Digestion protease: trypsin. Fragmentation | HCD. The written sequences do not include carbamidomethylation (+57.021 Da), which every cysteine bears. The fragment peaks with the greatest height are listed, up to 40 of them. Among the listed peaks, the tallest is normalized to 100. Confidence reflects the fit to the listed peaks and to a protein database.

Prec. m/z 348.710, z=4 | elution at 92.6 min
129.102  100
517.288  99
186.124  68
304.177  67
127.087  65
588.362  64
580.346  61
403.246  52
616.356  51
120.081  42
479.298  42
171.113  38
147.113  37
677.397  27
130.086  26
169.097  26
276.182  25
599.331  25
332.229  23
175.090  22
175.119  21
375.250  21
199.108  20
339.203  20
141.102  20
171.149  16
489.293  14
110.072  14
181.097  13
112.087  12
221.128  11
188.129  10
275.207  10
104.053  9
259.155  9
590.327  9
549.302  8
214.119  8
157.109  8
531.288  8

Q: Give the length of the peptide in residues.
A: Residues: 12.

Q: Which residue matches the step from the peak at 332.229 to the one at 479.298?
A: The two peaks differ by 147.069; this matches phenylalanine (F), residue mass 147.068.

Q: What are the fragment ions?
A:
112.09  imm(R-NH3)
120.08  imm(F)
129.10  y1-H2O
130.09  y1-NH3
147.11  y1
171.11  internal PT-CO
181.10  internal PT-H2O
186.12  internal GK
199.11  internal PT
214.12  internal VN
275.21  y2
276.18  a2
304.18  b2
332.23  y3
339.20  y6 2+
375.25  a3
403.25  b3
479.30  y4
489.29  a4
517.29  b4
580.35  y5
588.36  a5
599.33  b5-NH3
616.36  b5
677.40  y6

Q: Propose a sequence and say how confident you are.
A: RFVNVVPTFGKK
Match probability: 99%
Could also be: none in contention